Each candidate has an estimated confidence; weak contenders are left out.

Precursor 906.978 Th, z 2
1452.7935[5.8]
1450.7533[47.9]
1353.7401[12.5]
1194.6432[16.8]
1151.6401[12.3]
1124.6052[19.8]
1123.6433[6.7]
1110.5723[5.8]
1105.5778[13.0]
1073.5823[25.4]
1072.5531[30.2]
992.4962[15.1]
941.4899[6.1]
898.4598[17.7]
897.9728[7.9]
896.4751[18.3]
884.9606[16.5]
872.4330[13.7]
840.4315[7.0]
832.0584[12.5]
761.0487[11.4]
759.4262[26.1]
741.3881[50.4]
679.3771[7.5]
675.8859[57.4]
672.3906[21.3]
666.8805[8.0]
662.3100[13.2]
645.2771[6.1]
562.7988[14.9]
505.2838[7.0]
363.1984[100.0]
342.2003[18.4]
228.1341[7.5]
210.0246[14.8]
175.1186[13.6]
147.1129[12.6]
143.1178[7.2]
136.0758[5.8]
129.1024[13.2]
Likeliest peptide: (+57.02)-IGRIEDVTPIPSDSTR [less likely]
Labelled peaks: y1 = 175.12, y3 = 363.20, y6 = 662.31, y10 = 1072.55, b2 = 228.13, b6 = 741.39, b10 = 1151.64, b13 = 1450.75, y6-NH3 = 645.28, a1 = 143.12, a10 = 1123.64, precursor-H2O²⁺ = 897.97, precursor-NH3²⁺ = 898.46

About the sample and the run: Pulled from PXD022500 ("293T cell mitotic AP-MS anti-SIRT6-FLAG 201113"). Taxonomy: Homo sapiens. Recorded for this sample: strain: HEK293T; material: cells; treatment: paclitaxel (mitotic arrest); time: mitosis; medium: DMEM with 10% fetal bovine serum; extract: anti-FLAG immunoprecipitation, in-gel digest. Proteolytic enzyme: trypsin. Setup: Q Exactive HF, HCD.